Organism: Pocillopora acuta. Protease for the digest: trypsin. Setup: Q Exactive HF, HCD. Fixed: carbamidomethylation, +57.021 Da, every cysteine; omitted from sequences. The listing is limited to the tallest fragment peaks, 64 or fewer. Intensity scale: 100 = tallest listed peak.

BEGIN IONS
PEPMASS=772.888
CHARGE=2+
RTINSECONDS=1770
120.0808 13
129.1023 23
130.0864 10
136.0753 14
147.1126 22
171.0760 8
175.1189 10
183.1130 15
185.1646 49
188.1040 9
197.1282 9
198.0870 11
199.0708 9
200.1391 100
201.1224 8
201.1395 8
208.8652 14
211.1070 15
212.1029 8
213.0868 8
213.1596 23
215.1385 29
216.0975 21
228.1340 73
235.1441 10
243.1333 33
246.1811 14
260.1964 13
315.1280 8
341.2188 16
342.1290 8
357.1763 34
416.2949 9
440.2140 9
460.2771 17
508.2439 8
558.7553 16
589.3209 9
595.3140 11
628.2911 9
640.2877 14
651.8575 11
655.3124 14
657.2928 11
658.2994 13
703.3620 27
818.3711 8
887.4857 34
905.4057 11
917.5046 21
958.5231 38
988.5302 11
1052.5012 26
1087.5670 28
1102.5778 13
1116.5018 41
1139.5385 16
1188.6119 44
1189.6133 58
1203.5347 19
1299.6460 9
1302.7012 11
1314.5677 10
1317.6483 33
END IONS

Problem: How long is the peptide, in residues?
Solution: Length: 14 residues.

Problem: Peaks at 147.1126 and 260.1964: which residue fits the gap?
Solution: Spacing 113.0838 -> leucine or isoleucine (L/I), residue mass 113.0841.

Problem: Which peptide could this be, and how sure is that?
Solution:
  NLETEAIANEAEIK, probability 90%

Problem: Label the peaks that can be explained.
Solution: 200.1391 a2 | 228.1340 b2 | 1189.6133 y11+i | 1188.6119 y11 | 958.5231 y9 | 357.1763 b3 | 887.4857 y8 | 243.1333 LE internal | 1317.6483 y12 | 215.1385 LE-CO internal | 1087.5670 y10 | 703.3620 y6 | 129.1023 y1-H2O | 147.1126 y1 | 460.2771 y4 | 211.1070 b2-NH3 | 640.2877 b6-H2O | 260.1964 y2 | 658.2994 b6 | 130.0864 y1-NH3 | 440.2140 b4-H2O | 589.3209 y5 | 1299.6460 y12-H2O | 315.1280 ANE internal